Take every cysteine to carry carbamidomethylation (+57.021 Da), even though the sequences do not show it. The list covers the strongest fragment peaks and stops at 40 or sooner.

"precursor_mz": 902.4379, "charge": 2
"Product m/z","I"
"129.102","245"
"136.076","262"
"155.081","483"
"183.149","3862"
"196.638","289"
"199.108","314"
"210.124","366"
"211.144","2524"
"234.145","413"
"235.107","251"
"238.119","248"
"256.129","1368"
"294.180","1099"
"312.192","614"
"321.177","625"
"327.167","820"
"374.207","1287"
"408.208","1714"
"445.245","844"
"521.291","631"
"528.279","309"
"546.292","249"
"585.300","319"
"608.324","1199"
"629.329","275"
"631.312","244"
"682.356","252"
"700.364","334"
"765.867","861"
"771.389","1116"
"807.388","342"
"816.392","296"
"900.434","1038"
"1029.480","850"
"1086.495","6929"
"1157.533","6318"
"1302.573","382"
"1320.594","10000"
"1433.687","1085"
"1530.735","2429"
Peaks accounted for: 234.15 [y_2], 321.18 [y_3], 408.21 [y_4], 521.29 [y_5], 608.32 [y_6], 771.39 [y_7], 900.43 [y_8], 1029.48 [y_9], 1086.50 [y_10], 1157.53 [y_11], 1320.59 [y_12], 1433.69 [y_13], 1530.74 [y_14], 765.87 [y_14++], 816.39 [y_15++], 129.10 [y_1-H2O], 1302.57 [y_12-H2O], 807.39 [y_15-H2O++], 155.08 [b_2-H2O], 256.13 [b_3-H2O], 629.33 [b_6-H2O], 700.36 [b_7-H2O], 183.15 [PI-CO internal], 199.11 [TP internal], 211.14 [PI internal], 235.11 [YA internal], 294.18 [TPI-H2O internal], 312.19 [TPI internal], 374.21 [PIY internal], 445.25 [PIYA internal], 631.31 [PIYAGE internal], 136.08 [imm Y]
Rank 1: ATTPIYAGEEYSISSSK, 99%
Mods: none; Molecular formula: C79H122N18O30; Calculated monoisotopic mass: 1802.8574 Da; Error: +2.1 ppm; Share of listed intensity explained: 95%; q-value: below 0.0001; Neutral mass: 1802.861 Da

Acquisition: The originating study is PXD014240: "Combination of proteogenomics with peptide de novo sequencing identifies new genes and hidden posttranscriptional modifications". Species of origin: Sordaria macrospora. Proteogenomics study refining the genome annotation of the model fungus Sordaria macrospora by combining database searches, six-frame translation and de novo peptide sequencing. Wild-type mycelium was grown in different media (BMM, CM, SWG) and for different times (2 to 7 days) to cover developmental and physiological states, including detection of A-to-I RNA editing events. Conditions of this sample: strain: R19027 (wild type); genotype: wild type; genome: PRJNA391581; material: mycelium; time: 7 days; medium: BMM liquid medium; method: trypsin digestion, pH 8. Protease used: trypsin.